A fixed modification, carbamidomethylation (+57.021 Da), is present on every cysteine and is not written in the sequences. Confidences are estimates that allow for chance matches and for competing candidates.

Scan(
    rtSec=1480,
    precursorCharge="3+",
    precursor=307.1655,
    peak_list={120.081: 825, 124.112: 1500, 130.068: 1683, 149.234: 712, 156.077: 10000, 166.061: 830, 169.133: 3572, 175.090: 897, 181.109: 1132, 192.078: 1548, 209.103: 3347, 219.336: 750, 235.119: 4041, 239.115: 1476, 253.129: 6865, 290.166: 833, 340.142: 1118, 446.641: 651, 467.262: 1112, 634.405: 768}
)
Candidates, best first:
1. LMAHTLPH - high
PTMs: none
Molecular formula: C41H66N12O10S
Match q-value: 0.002
Specificity: one end was not made by the enzyme
Order taken from the database: L1-H4, T5-L6
Interpreted peaks:
156.077 y1
253.129 y2
235.119 y2-H2O
209.103 int(AH)
239.115 int(HT)
181.109 int(AH-CO)
340.142 int(MAH)
467.262 y4

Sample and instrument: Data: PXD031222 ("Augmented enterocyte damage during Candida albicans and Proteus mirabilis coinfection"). Organisms in this study: Candida albicans and Proteus mirabilis HI4320. Conditions of this sample: strain: HI4320; medium: KBM cell culture medium; treatment: none (unconditioned medium); time: 5 h. The sample was digested using trypsin. Spectrometer: Q Exactive HF.